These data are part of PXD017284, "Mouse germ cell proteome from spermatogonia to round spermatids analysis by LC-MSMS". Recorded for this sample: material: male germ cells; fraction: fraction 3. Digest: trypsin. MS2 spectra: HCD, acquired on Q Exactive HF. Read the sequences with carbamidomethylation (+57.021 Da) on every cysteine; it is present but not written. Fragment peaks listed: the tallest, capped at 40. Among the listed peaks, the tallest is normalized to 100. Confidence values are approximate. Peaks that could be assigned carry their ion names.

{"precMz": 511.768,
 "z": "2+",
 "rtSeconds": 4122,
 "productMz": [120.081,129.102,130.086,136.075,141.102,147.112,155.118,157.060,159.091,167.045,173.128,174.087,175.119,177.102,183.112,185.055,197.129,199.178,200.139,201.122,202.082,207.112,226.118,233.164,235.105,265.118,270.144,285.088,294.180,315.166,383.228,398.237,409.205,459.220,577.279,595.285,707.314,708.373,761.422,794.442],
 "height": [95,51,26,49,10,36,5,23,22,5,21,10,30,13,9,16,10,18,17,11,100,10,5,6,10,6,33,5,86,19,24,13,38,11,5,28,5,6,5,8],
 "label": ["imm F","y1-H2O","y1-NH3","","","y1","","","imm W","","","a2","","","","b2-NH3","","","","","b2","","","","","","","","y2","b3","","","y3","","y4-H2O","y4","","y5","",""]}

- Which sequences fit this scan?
  SNLIWN[Deamidated]FK (very high, 99%)

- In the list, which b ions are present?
  b2 and b3.